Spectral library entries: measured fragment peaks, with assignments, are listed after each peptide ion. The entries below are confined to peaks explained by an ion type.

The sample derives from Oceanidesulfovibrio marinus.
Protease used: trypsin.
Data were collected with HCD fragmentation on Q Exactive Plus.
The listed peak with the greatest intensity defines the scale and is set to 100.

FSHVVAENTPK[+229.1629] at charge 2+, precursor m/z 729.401
110.071 34 imm. H
120.081 1 imm. F
209.139 14 internal-HV-CO
225.098 7 internal-SH
230.170 10 intact tag
237.134 23 internal-HV
324.165 8 internal-SHV
336.202 7 internal-HVV
344.170 1 a3
354.155 34 b3-H2O
372.166 100 b3
376.275 9 y1
407.240 2 internal-HVVA
423.234 5 internal-SHVV
443.239 22 a4
453.223 5 b4-H2O
471.234 58 b4
473.328 83 y2
542.310 7 a5
552.292 4 b5-H2O
556.365 3 y3-H2O
570.302 27 b5
574.374 16 y3
603.344 1 y9-H2O++
603.838 2 y9-NH3++
612.351 13 y9++
613.345 3 a6
623.326 3 b6-H2O
641.338 13 b6
655.866 2 y10++
670.404 2 y4-H2O
671.392 2 y4-NH3
688.418 24 y4
720.396 6 p-H2O++
770.385 5 b7
799.449 3 y5-H2O
817.461 24 y5
870.486 4 y6-H2O
871.475 3 y6-NH3
884.424 3 b8
888.498 53 y6
967.468 2 b9-H2O
969.555 4 y7-H2O
970.545 5 y7-NH3
985.472 3 b9
987.566 53 y7
1069.616 2 y8-NH3
1086.634 16 y8
Posterior probability: 0.99

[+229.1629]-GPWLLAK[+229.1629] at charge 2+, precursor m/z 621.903
159.091 6 imm. W
230.170 100 intact tag
287.191 17 b1
376.275 62 y1
447.312 16 y2
542.328 4 a3
560.396 13 y3
570.323 5 b3
673.479 7 y4
683.406 10 b4
796.491 8 b5
867.530 3 b6
956.609 7 y6
Posterior probability: 0.95

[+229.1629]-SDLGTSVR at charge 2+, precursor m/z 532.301
112.087 11 imm. R-NH3
157.108 3 y1-H2O
158.092 20 y1-NH3
159.113 6 internal-SV-CO
175.119 100 y1
187.107 7 internal-SV
230.170 38 intact tag
257.160 12 y2-NH3
274.186 7 y2
317.201 8 b1
344.191 5 y3-NH3
361.218 4 y3
414.215 2 b2-H2O
432.228 62 b2
501.280 5 y5-H2O
519.286 5 y5
523.295 26 p-H2O++
545.313 5 b3
602.332 10 b4
632.371 54 y6
675.388 3 a5
685.370 6 b5-H2O
703.383 15 b5
747.396 8 y7
762.420 5 a6
772.402 17 b6-H2O
790.412 31 b6
861.486 5 a7
871.466 5 b7-H2O
889.482 8 b7
Posterior probability: 0.99

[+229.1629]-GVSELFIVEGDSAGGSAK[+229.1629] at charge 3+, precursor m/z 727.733
102.056 4 imm. E
120.082 54 imm. F
159.076 4 internal-SA
185.055 3 internal-DS-H2O
185.165 4 internal-IV-CO
201.123 4 internal-VE-CO
203.066 4 internal-DS
213.160 7 internal-IV
229.118 18 internal-VE
230.170 26 intact tag
233.165 2 internal-LF-CO
242.077 4 internal-GDS-H2O
260.087 6 internal-GDS
261.159 3 internal-LF
284.087 6 internal-EGD-H2O
286.139 6 internal-VEG
302.098 6 internal-EGD
315.693 2 y5-H2O++
342.201 4 internal-IVE
376.275 52 y1
386.259 4 b2
389.132 2 internal-EGDS
401.166 10 internal-VEGD
447.312 36 y2
534.344 23 y3
573.353 3 y4-H2O
591.365 40 y4
602.334 15 b4
630.376 6 y5-H2O
648.387 100 y5
687.425 2 a5
715.418 48 b5
719.424 24 y6
788.448 2 y7-H2O
806.457 14 y7
834.492 3 a6
844.474 2 b6-H2O
862.486 94 b6
921.484 7 y8
947.580 2 a7
960.494 4 y9-H2O
975.570 57 b7
978.502 15 y9
1074.638 22 b8
1089.534 4 y10-H2O
1107.545 8 y10
1203.682 8 b9
1206.610 4 y11
1260.702 2 b10
1375.734 3 b11
Posterior probability: 0.99